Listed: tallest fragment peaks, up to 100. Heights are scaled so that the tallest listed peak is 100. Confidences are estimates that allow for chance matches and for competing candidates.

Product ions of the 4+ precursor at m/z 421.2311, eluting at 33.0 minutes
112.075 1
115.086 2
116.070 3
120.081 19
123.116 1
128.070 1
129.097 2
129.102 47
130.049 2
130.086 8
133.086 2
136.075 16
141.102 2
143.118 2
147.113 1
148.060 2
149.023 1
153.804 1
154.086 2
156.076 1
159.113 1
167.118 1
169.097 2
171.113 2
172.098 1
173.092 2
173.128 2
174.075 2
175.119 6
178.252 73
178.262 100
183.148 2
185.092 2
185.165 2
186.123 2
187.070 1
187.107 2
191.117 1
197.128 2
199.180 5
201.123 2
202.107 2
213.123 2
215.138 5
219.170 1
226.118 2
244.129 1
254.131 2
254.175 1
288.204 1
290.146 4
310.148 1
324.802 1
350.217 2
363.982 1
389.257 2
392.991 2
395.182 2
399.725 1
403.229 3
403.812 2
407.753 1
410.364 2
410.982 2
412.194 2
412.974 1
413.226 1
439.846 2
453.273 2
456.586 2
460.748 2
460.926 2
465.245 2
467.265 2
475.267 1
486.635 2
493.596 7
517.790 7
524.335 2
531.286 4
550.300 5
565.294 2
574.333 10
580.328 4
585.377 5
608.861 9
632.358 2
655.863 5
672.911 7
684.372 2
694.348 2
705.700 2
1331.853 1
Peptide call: GKEGYIERKAFLDR
Estimated confidence: 99%
Cleavages seen: 11 of 13; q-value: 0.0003; Organism: Homo sapiens; Order not shown by the fragments: G1-K2, R8-K9
Annotated peaks:
immonium F: 120.081
immonium Y: 136.075
b2-NH3: 169.097
y1: 175.119
b2: 186.123
y2: 290.146
y3: 403.229
y7++: 453.273
y11+++: 456.586
y8++: 517.790
b9++: 531.286
y4: 550.300
y9++: 574.333
y10++: 655.863
y11++: 684.372

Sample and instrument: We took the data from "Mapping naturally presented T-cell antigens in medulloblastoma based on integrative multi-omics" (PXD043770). Organism(s): Homo sapiens. The sample: material: brain tumor tissue; clinical group: medulloblastoma; extract: HLA class II immunoprecipitation (Tü39 and L243). Take into account that no protease digestion was applied to these peptides. Spectra were recorded on Orbitrap Fusion Lumos using HCD fragmentation.